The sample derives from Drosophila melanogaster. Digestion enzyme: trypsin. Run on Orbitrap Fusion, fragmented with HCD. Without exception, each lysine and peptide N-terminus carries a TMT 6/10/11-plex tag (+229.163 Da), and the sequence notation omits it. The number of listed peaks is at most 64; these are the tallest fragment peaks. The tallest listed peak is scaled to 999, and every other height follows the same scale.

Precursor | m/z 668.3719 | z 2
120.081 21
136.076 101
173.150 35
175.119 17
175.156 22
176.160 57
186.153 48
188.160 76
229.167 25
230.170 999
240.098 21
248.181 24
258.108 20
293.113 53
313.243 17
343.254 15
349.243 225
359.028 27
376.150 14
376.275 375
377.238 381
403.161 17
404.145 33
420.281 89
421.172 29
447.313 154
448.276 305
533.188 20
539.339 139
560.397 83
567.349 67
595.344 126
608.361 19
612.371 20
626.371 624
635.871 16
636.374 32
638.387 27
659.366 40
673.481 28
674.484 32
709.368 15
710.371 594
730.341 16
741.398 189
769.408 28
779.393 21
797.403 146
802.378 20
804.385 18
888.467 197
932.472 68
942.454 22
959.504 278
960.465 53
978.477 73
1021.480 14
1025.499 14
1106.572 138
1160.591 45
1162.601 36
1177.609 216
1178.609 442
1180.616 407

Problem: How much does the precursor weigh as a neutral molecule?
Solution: 1334.729 Da, the result of (m/z minus 1.00728) times 2.

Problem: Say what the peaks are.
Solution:
- 376.275: y1
- 539.339: y2
- 626.371: y3
- 741.398: y4
- 888.467: y5
- 959.504: y6
- 377.238: b1
- 448.276: b2
- 595.344: b3
- 710.371: b4
- 797.403: b5
- 960.465: b6
- 608.361: y3-H2O
- 779.393: b5-H2O
- 942.454: b6-H2O
- 349.243: a1
- 420.281: a2
- 567.349: a3
- 769.408: a5
- 932.472: a6
- 659.366: precursor-H2O^2+
- 421.172: int AFDS
- 120.081: Imm-F
- 136.076: Imm-Y
- 230.170: tag ion

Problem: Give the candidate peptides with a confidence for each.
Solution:
1) FAFDSYK, 0.99

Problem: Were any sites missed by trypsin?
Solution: Missed sites: 0.

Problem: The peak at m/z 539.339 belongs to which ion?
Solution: m/z 539.339 is due to y2, that is, the last 2 residues (YK), charge 1+.